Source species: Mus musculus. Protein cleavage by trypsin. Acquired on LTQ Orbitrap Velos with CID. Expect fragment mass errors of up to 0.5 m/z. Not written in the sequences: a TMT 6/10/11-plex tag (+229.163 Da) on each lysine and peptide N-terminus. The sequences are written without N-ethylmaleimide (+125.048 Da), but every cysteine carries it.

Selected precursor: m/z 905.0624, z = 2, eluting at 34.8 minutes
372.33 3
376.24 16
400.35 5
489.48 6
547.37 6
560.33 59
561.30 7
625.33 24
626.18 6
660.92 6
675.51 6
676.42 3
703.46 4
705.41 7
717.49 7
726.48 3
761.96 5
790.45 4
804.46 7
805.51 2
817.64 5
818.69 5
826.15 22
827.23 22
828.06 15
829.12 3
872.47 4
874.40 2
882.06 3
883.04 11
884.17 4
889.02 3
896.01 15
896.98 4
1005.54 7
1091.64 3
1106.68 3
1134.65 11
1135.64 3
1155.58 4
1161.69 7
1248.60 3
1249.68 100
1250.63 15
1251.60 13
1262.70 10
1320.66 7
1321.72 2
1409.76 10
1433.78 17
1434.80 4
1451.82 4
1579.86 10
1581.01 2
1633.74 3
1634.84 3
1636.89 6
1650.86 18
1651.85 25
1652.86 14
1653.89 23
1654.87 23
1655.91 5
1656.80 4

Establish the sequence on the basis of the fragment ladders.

Converting the precursor at m/z 905.0624 (2+) to neutral mass gives 1808.110 Da.

With water plus a proton (19.018) as the starting point, the y ladder from the C-terminus reads:
y1 376.24: +357.22 = K(+229.16)
y3 560.33: +184.09 = perhaps A + L/I, or P + S (order unknown)
y4 675.51: +115.18 = D
y5 804.46: +128.95 = E
y6 1161.69: +357.23 = K(+229.16)
y7 1262.70: +101.01 = T
y8 1409.76: +147.06 = F
Going from the last y ion to the whole peptide (MH+): 399.36 = perhaps A + V, or G + L/I, after taking off the terminal +229.16 (order unknown)

Series: b; read from: N-terminus; start: a proton (1.007):
b2 400.35: +399.34 = perhaps A + V, or G + L/I, after taking off the terminal +229.16 (order unknown)
b3 547.37: +147.02 = F
b5 1005.54: +458.17 = perhaps K(+229.16) + T (order unknown)
b6 1134.65: +129.11 = E
b7 1249.68: +115.03 = D
b8 1320.66: +70.98 = A
b9 1433.78: +113.12 = L/I
Last b -> MH+ - H2O (whole peptide): 357.33 = K(+229.16)

So far the sequence reads [399.34]FTKEDALK, with masses in place of the unread parts. L stands for leucine or isoleucine, which have the same mass.

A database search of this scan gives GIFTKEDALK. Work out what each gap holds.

The gap of 399.34 is (tmt)-GI, calculated 399.268.
Calculated mass 1808.102 Da; observed 1808.110 Da.

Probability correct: 99%
Fragment annotation: a2 = 372.33 | y1 = 376.24 | b2 = 400.35 | b3 = 547.37 | y3 = 560.33 | y3 isotope = 561.30 | b7^2+ = 625.33 | y4 = 675.51 | y4 isotope = 676.42 | y8^2+ = 705.41 | y9^2+ = 761.96 | y5 = 804.46 | y5 isotope = 805.51 | p-H2O^2+ = 896.01 | b5 = 1005.54 | a6 = 1106.68 | b6 = 1134.65 | b6 isotope = 1135.64 | y6 = 1161.69 | b7 = 1249.68 | b7 isotope = 1250.63 | y7 = 1262.70 | b8 = 1320.66 | b8 isotope = 1321.72 | y8 = 1409.76 | b9 = 1433.78 | b9 isotope = 1434.80